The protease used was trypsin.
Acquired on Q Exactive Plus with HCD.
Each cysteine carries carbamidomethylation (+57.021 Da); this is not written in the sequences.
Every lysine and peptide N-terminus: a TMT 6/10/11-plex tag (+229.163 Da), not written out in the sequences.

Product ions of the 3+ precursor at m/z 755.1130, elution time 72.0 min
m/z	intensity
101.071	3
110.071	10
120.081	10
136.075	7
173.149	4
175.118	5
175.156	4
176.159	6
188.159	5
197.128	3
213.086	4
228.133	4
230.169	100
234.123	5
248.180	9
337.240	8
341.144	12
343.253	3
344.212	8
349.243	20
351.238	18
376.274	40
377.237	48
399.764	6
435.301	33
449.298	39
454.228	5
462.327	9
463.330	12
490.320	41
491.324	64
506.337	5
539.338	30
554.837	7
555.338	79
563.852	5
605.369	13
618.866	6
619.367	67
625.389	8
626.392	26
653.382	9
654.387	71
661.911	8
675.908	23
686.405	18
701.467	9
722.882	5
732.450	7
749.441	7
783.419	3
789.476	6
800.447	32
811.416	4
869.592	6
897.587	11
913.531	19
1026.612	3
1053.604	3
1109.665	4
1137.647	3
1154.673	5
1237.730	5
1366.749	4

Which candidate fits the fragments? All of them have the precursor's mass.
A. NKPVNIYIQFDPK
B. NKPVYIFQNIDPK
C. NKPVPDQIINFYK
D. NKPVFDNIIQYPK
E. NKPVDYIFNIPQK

Choice C (NKPVPDQIINFYK). Matching b and y ions: 8 for A, 8 for B, 21 for C, 8 for D and 8 for E.

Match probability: 99%
Peak labels: 101.071 immonium Q; 120.081 immonium F; 136.075 immonium Y; 197.128 internal-PV; 213.086 internal-PD; 228.133 internal-IN; 230.169 whole tag; 341.144 internal-PDQ; 344.212 b1; 351.238 b2++; 376.274 y1; 399.764 b3++; 449.298 b4++; 454.228 internal-PDQI; 539.338 y2; 555.338 b6++; 619.367 b7++; 675.908 b8++; 686.405 y3; 701.467 b2; 732.450 b9++; 749.441 precursor-NH3+++; 783.419 y4-NH3; 789.476 b10++; 800.447 y4; 869.592 a4; 897.587 b4; 913.531 y5; 1026.612 y6; 1109.665 b6; 1137.647 y7-NH3; 1154.673 y7; 1237.730 b7; 1366.749 y9